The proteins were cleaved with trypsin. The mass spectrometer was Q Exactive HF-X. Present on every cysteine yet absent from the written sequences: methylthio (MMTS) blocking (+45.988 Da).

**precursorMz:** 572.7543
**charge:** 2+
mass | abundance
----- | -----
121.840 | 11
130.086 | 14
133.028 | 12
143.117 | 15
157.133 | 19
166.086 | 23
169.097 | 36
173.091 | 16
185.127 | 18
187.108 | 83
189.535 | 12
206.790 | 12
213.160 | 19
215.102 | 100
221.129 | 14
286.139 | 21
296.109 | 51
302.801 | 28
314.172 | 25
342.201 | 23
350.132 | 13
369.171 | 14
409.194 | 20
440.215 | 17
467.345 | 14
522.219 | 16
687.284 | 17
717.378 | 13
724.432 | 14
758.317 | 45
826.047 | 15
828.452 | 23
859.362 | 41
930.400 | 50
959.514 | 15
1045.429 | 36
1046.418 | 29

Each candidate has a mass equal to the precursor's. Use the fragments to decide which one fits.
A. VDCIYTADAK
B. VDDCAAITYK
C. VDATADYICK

Answer: C

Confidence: confident
What each peak is: y2+ = 296.11 | y3+ = 409.19 | y5+ = 687.28 | y6+ = 758.32 | y7+ = 859.36 | y8+ = 930.40 | y9+ = 1045.43 | b2+ = 215.10 | b3+ = 286.14 | y1-NH3+ = 130.09 | b4-H2O+ = 369.17 | b5-H2O+ = 440.22 | a2+ = 187.11 | int. AT = 173.09 | int. ADY = 350.13